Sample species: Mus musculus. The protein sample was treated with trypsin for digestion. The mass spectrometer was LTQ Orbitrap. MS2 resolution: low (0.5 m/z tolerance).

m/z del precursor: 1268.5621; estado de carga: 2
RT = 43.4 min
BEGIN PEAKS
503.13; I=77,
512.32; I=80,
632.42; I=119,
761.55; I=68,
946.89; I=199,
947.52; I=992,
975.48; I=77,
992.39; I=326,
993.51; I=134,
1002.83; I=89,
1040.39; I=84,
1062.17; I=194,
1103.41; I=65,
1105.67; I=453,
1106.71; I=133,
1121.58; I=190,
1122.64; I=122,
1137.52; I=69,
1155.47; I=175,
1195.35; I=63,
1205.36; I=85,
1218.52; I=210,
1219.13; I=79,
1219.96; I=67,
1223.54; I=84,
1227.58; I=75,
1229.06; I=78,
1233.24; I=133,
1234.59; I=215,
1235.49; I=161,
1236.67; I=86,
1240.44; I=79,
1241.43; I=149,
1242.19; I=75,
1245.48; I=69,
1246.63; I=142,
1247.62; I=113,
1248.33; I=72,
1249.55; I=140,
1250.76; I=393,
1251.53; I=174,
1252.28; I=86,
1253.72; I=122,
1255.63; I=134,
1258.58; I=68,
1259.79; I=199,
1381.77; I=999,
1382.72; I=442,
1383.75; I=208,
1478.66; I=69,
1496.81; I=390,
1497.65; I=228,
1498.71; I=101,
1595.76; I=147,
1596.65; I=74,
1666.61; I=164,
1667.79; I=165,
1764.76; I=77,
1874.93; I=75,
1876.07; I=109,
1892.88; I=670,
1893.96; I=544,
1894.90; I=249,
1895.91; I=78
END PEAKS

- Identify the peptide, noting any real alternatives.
  YYSTEPEAVDFLEC[+57.0215]AEEAREK
P(correct): 0.99

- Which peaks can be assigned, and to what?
  y4 503.13; y5 632.42; y6 761.55; y8 992.39; y9 1121.58; y10 1234.59; y11 1381.77; y12 1496.81; y13 1595.76; y14 1666.61; y16 1892.88; y16++ 946.89; y18++ 1062.17; y19++ 1105.67; b9 1040.39; b10 1155.47; y8-NH3 975.48; y9-H2O 1103.41; y12-H2O 1478.66; y16-H2O 1874.93; b10-H2O 1137.52; prec-H2O++ 1259.79; y8 isotope 993.51; y9 isotope 1122.64; y10 isotope 1235.49; y11 isotope 1382.72; y12 isotope 1497.65; y13 isotope 1596.65; y14 isotope 1667.79; y16 isotope 1893.96

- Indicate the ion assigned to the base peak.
  The annotation at m/z 1381.77 is y11, which stands for the last 11 residues (FLECAEEAREK), charge 1+.

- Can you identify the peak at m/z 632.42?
  What appears at m/z 632.42 is y5, namely the last 5 residues (EAREK), charge 1+.